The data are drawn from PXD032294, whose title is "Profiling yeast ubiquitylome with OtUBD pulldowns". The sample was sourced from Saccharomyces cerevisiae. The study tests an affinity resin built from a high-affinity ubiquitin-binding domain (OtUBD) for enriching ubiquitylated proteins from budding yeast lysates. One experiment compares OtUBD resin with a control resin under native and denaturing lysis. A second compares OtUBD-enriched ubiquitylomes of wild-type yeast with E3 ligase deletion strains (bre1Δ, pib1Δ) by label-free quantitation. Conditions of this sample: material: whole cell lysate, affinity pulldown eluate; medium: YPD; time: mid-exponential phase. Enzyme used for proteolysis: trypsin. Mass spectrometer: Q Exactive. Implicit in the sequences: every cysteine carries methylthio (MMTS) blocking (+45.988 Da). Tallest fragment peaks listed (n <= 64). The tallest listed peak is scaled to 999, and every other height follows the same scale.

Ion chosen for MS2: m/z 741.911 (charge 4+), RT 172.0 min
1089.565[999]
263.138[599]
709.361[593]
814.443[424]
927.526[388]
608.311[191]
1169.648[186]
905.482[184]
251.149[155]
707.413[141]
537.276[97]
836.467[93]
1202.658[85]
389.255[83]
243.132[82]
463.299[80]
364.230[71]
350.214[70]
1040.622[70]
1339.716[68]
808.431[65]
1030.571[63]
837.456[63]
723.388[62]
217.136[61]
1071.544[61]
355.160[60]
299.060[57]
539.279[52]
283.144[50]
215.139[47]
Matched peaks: int. LE-CO = 215.139 | int. LE = 243.132 | int. LH = 251.149 | int. PAAD = 355.160 | int. LHL = 364.230 | b3 = 389.255 | int. IVLH = 463.299 | y4 = 537.276 | int. PAADAL = 539.279 | y5 = 608.311 | y6 = 709.361 | y7 = 808.431 | b8 = 814.443 | y8 = 905.482 | b9 = 927.526 | b19++ = 1030.571 | b10 = 1040.622 | y10-H2O = 1071.544 | y10 = 1089.565 | b11 = 1169.648 | y11 = 1202.658 | y12 = 1339.716
Suggested sequence: KFLPAADALLEMIVLHLPSPVTAQAYR
Assignment confidence: good, 90%
Elemental formula: C138H222N34O36S; Theoretical neutral mass: 2963.6307 Da; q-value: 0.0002; From protein: Elongation factor 2 (EFT1, P32324); Residues: 326-352; Residues the ladder does not order: K1-L3, P4-A8, M12-L15, P18-S19, Q24-R27